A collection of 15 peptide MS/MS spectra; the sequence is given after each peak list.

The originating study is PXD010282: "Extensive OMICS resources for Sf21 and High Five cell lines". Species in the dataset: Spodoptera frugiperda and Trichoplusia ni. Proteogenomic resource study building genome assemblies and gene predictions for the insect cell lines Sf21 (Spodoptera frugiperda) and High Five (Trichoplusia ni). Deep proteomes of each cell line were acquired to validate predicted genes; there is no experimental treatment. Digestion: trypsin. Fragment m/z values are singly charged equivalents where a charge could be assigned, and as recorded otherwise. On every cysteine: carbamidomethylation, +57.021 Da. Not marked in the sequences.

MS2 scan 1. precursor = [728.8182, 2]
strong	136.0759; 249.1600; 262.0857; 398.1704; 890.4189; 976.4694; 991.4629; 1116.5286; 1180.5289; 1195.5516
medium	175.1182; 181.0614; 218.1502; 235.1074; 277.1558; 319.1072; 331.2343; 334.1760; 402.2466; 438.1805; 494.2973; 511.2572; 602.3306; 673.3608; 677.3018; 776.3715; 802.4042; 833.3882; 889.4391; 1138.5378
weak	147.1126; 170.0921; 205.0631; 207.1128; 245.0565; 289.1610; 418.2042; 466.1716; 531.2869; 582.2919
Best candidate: NM[Oxidation]GFTGGVCVQDR
Confidence: 99%
Other possibilities: none
Precursor mass error: -1.1 ppm; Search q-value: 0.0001; Measured neutral mass: 1455.622 Da; Order not fixed by the main ion series: N1-M2, C9-V10, Q11-D12
Annotation: y1 = 175.1182; y3 = 418.2042; y5 = 677.3018; y6 = 776.3715; y7 = 833.3882; y8 = 890.4189; y9 = 991.4629; y10 = 1138.5378; y11 = 1195.5516; b2 = 262.0857; b3 = 319.1072; b4 = 466.1716; b2-17 = 245.0565; a4 = 438.1805

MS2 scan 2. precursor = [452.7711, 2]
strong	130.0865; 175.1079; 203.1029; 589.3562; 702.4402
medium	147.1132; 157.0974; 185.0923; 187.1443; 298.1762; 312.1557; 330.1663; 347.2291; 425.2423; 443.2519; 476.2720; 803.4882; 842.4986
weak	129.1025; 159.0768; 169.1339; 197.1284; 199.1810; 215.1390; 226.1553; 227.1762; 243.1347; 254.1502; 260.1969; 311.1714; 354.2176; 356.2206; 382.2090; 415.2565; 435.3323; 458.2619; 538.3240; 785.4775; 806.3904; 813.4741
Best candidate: TTILESIK
Confidence: 99%
Other possibilities: none
Precursor mass error: -0.1 ppm; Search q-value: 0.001; Measured neutral mass: 903.528 Da; Order not fixed by the main ion series: none
Annotation: y1 = 147.1132; y2 = 260.1969; y3 = 347.2291; y4 = 476.2720; y5 = 589.3562; y6 = 702.4402; y7 = 803.4882; b2 = 203.1029; y1-18 = 129.1025; y1-17 = 130.0865; y4-18 = 458.2619; y7-18 = 785.4775; b2-18 = 185.0923; b3-18 = 298.1762; a2 = 175.1079; int. TI-28 = 187.1443; int. TI-18 = 197.1284; int. IL-28 = 199.1810; int. TI = 215.1390; int. IL = 227.1762; int. LE = 243.1347; int. LES-18 = 312.1557; int. LES = 330.1663; int. ILE = 356.2206; int. ILES = 443.2519

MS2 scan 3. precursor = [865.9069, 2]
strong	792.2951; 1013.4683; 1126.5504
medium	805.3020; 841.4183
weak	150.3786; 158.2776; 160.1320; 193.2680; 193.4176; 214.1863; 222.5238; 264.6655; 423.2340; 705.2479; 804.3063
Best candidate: AGM[Oxidation]TDLLGDGFVDTFR
Confidence: 90%
Other possibilities: none
Precursor mass error: +0.6 ppm; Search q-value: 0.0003; Measured neutral mass: 1729.799 Da; Order not fixed by the main ion series: A1-L6, G8-D9, G10-D13, T14-R16
Annotation: y3 = 423.2340; y7 = 841.4183; y9 = 1013.4683; y10 = 1126.5504

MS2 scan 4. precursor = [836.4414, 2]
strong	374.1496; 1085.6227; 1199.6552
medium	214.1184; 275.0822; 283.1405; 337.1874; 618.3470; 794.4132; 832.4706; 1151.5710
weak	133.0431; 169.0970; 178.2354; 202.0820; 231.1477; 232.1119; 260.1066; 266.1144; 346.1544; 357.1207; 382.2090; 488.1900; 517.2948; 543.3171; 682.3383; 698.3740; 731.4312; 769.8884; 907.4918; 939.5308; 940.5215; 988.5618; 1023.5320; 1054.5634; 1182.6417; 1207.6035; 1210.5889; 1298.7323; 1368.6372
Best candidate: VNCVNPGVTLTELQK
Confidence: 99%
Other possibilities: none
Precursor mass error: +1.2 ppm; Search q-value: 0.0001; Measured neutral mass: 1670.868 Da; Order not fixed by the main ion series: V1-N2, G7-V8, E12-K15
Annotation: y4 = 517.2948; y5 = 618.3470; y6 = 731.4312; y7 = 832.4706; y9 = 988.5618; y10 = 1085.6227; y10^2+ = 543.3171; y11 = 1199.6552; y12 = 1298.7323; b2 = 214.1184; b3 = 374.1496; y11-17 = 1182.6417; b3-17 = 357.1207; a3 = 346.1544; int. CV-28 = 232.1119; int. CV = 260.1066; int. NC = 275.0822; int. NCVN = 488.1900; immonium C(cam) = 133.0431

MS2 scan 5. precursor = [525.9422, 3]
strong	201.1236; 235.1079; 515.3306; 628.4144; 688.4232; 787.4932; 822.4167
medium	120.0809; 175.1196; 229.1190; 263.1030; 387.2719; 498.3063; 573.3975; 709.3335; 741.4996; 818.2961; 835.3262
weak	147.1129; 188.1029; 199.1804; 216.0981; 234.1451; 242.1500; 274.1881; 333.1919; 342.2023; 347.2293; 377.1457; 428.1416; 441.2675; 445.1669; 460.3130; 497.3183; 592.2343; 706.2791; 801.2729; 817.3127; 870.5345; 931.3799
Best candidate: NTNDFNELIQIVR
Confidence: 99%
Other possibilities: none
Precursor mass error: -0.3 ppm; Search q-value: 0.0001; Measured neutral mass: 1574.805 Da; Order not fixed by the main ion series: N1-T2, N3-D4
Annotation: y1 = 175.1196; y2 = 274.1881; y3 = 387.2719; y4 = 515.3306; y5 = 628.4144; y6 = 741.4996; y7 = 870.5345; b2 = 216.0981; b4 = 445.1669; b5 = 592.2343; b6 = 706.2791; b7 = 835.3262; y4-18 = 497.3183; y4-17 = 498.3063; b4-17 = 428.1416; b7-18 = 817.3127; b7-17 = 818.2961; b8-17 = 931.3799; a2 = 188.1029; int. DF-28 = 235.1079; int. IQ = 242.1500; int. DF = 263.1030; int. NDF = 377.1457; immonium F = 120.0809

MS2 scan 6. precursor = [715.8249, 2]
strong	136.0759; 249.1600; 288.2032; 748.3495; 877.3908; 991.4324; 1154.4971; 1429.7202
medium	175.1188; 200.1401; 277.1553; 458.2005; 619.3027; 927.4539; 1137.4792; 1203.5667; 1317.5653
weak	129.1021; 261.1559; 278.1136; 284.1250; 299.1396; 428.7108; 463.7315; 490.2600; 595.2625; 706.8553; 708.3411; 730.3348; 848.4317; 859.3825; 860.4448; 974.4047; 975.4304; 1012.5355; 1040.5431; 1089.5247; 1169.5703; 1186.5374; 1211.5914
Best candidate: LYYNEEESDIR
Confidence: 99%
Other possibilities: none
Precursor mass error: -0.6 ppm; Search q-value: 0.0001; Measured neutral mass: 1429.635 Da; Order not fixed by the main ion series: S8-D9
Annotation: y1 = 175.1188; y2 = 288.2032; y4 = 490.2600; y5 = 619.3027; y6 = 748.3495; y7 = 877.3908; y8 = 991.4324; y9 = 1154.4971; y10 = 1317.5653; b2 = 277.1553; y6-18 = 730.3348; y7-18 = 859.3825; y8-17 = 974.4047; y9-17 = 1137.4792; a2 = 249.1600; int. YN = 278.1136; immonium Y = 136.0759

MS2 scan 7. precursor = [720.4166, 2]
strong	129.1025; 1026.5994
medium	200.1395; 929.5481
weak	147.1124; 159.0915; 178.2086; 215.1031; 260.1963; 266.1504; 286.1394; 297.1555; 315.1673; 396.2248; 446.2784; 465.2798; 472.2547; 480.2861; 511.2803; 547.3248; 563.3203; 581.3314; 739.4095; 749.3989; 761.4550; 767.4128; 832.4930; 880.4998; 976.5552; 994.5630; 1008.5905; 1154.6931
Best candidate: VDAKPPATITWLK
Confidence: 99%
Other possibilities: none
Precursor mass error: +0.2 ppm; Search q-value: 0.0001; Measured neutral mass: 1438.819 Da; Order not fixed by the main ion series: V1-D2, T8-I9
Annotation: y1 = 147.1124; y2 = 260.1963; y3 = 446.2784; y4 = 547.3248; y6 = 761.4550; y7 = 832.4930; y8 = 929.5481; y8^2+ = 465.2798; y9 = 1026.5994; y10 = 1154.6931; b2 = 215.1031; b3 = 286.1394; b10 = 994.5630; y1-18 = 129.1025; y9-18 = 1008.5905; b4-18 = 396.2248; b10-18 = 976.5552; int. AK = 200.1395; int. PPA = 266.1504; int. DAK = 315.1673; int. PPATIT = 581.3314; immonium W = 159.0915

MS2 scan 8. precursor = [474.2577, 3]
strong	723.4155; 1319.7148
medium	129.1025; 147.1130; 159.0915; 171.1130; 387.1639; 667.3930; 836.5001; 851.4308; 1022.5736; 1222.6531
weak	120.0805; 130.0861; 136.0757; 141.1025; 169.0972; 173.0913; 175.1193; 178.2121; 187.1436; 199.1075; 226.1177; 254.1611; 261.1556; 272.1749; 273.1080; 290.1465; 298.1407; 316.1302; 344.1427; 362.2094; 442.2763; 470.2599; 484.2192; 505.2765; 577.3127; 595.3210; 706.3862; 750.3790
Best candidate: TPAEWIPRPPEK
Confidence: 99%
Other possibilities: none
Precursor mass error: +0.2 ppm; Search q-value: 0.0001; Measured neutral mass: 1419.751 Da; Order not fixed by the main ion series: A3-E4, P7-R8, P9-E11
Annotation: y1 = 147.1130; y4 = 470.2599; y6 = 723.4155; y6^2+ = 362.2094; y7 = 836.5001; y8 = 1022.5736; y10 = 1222.6531; y11 = 1319.7148; b2 = 199.1075; y1-18 = 129.1025; y1-17 = 130.0861; y6-17 = 706.3862; a2 = 171.1130; int. PA-28 = 141.1025; int. PA = 169.0972; int. PR = 254.1611; int. PAE = 298.1407; int. EW = 316.1302; int. AEW = 387.1639; int. PAEW = 484.2192; int. PRPPE = 577.3127; immonium W = 159.0915

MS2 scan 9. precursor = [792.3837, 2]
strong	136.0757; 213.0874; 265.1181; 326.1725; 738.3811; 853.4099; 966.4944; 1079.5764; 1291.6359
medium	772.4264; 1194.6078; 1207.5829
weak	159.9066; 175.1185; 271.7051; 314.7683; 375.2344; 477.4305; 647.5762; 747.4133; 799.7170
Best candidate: YEPDLLDSFESLR
Confidence: 99%
Other possibilities: none
Precursor mass error: +0.8 ppm; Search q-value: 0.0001; Measured neutral mass: 1582.753 Da; Order not fixed by the main ion series: Y1-P3, S8-E10, S11-L12
Annotation: y1 = 175.1185; y3 = 375.2344; y6 = 738.3811; y7 = 853.4099; y8 = 966.4944; y9 = 1079.5764; y10 = 1194.6078; a2 = 265.1181; int. PD = 213.0874; int. PDL = 326.1725; immonium Y = 136.0757

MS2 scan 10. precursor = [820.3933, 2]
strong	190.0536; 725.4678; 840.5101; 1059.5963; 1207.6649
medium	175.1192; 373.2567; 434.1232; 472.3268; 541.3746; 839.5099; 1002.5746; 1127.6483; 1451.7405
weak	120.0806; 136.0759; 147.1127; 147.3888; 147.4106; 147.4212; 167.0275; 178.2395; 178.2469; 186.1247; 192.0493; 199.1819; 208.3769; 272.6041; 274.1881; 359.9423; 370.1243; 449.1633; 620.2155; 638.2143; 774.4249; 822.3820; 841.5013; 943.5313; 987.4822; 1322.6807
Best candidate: [Acetyl]-M[Oxidation]EDFGYNPGVVVVR
Confidence: 99%
Other possibilities: none
Precursor mass error: +0.5 ppm; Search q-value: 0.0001; Measured neutral mass: 1638.772 Da; Order not fixed by the main ion series: E2-D3, P8-V10
Annotation: y1 = 175.1192; y2 = 274.1881; y3 = 373.2567; y4 = 472.3268; y7 = 725.4678; y8 = 839.5099; y9 = 1002.5746; y10 = 1059.5963; b1 = 190.0536; b3 = 434.1232; b5 = 638.2143; b3-64 = 370.1243; immonium F = 120.0806; immonium Y = 136.0759

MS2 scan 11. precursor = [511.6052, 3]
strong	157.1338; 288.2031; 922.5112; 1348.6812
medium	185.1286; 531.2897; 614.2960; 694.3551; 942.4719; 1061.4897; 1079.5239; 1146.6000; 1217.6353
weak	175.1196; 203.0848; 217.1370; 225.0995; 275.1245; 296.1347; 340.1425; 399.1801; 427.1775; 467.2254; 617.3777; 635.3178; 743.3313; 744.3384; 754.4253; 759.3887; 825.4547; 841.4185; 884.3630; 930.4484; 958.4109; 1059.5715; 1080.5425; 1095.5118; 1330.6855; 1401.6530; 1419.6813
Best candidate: ALMASHPAHTIDLR
Confidence: 99%
Other possibilities: none
Precursor mass error: +0.5 ppm; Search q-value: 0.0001; Measured neutral mass: 1531.794 Da; Order not fixed by the main ion series: A1-L2, H9-D12
Annotation: y1 = 175.1196; y2 = 288.2031; y6 = 754.4253; y7 = 825.4547; y8 = 922.5112; y9 = 1059.5715; y10 = 1146.6000; y11 = 1217.6353; y12 = 1348.6812; b2 = 185.1286; b12-18^2+ = 614.2960; a2 = 157.1338; int. MA = 203.0848; int. SH = 225.0995; int. ASH = 296.1347; int. MASH = 427.1775; int. HTID = 467.2254; int. PAHTID = 635.3178

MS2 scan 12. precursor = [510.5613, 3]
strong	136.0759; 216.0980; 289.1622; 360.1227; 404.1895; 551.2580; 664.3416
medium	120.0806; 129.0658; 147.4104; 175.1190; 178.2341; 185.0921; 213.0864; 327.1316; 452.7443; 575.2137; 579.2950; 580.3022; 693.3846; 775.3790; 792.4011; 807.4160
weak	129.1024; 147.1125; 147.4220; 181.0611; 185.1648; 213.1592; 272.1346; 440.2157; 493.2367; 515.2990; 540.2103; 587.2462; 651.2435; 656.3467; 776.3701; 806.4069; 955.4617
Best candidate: TNPDM[Oxidation]YQLFDNR
Confidence: 99%
Other possibilities: none
Precursor mass error: +0.3 ppm; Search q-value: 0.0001; Measured neutral mass: 1528.662 Da; Order not fixed by the main ion series: T1-N2, P3-M5
Annotation: y1 = 175.1190; y2 = 289.1622; y3 = 404.1895; y4 = 551.2580; y5 = 664.3416; y6 = 792.4011; y7 = 955.4617; b2 = 216.0980; b5 = 575.2137; y2-17 = 272.1346; y6-17 = 775.3790; int. PD-28 = 185.0921; int. PD = 213.0864; int. NPD = 327.1316; int. PDM[Oxidation] = 360.1227; int. PDM[Oxidation]YQ = 651.2435; immonium F = 120.0806; immonium Y = 136.0759

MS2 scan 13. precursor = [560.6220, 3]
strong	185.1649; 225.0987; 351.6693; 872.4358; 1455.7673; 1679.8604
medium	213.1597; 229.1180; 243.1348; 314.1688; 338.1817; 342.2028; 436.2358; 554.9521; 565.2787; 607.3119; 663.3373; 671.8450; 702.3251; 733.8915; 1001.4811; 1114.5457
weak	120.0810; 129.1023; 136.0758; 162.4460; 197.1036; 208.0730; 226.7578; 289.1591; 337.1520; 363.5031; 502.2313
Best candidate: SHIEVLEGLHEFGGR
Confidence: 99%
Other possibilities: none
Precursor mass error: +0.9 ppm; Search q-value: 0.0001; Measured neutral mass: 1678.844 Da; Order not fixed by the main ion series: S1-H2, G8-L9, G13-R15
Annotation: y3 = 289.1591; y4 = 436.2358; y5 = 565.2787; y6 = 702.3251; y6^2+ = 351.6693; y8 = 872.4358; y9 = 1001.4811; y10 = 1114.5457; y11^2+ = 607.3119; y12^2+ = 671.8450; y13 = 1455.7673; b2 = 225.0987; b3 = 338.1817; y12-17^2+ = 663.3373; a2 = 197.1036; p-17^3+ = 554.9521; int. VL-28 = 185.1649; int. VL = 213.1597; int. EV = 229.1180; int. IE = 243.1348; int. IEV = 342.2028; immonium F = 120.0810

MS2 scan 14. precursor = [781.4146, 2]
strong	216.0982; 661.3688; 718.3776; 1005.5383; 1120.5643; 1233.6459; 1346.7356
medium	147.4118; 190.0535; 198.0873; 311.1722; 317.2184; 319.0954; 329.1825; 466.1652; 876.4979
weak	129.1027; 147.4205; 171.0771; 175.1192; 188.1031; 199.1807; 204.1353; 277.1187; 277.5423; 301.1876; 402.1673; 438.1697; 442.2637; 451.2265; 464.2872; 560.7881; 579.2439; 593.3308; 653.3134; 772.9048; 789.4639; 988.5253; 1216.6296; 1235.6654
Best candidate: NTLIDESKPLFER
Confidence: 99%
Other possibilities: none
Precursor mass error: -0.1 ppm; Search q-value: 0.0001; Measured neutral mass: 1560.815 Da; Order not fixed by the main ion series: N1-T2, P9-L10, F11-E12
Annotation: y1 = 175.1192; y3 = 451.2265; y5 = 661.3688; y6 = 789.4639; y7 = 876.4979; y8 = 1005.5383; y9 = 1120.5643; y9^2+ = 560.7881; y10 = 1233.6459; y11 = 1346.7356; b2 = 216.0982; b3 = 329.1825; b4 = 442.2637; y10-17 = 1216.6296; b2-18 = 198.0873; b3-18 = 311.1722; a2 = 188.1031; a3 = 301.1876; p-17^2+ = 772.9048; int. FE = 277.1187

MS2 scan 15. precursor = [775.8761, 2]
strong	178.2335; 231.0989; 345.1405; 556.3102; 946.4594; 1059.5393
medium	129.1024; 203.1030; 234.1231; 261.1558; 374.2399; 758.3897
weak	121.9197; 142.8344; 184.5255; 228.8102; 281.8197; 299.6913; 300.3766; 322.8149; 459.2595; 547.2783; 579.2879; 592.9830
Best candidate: TENFLGNNESALNK
Confidence: 90%
Other possibilities: none
Precursor mass error: +0.3 ppm; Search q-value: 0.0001; Measured neutral mass: 1549.738 Da; Order not fixed by the main ion series: T1-E2, G6-A11, N13-K14
Annotation: y2 = 261.1558; y3 = 374.2399; y9 = 946.4594; y10 = 1059.5393; b2 = 231.0989; b3 = 345.1405; y1-18 = 129.1024; a2 = 203.1030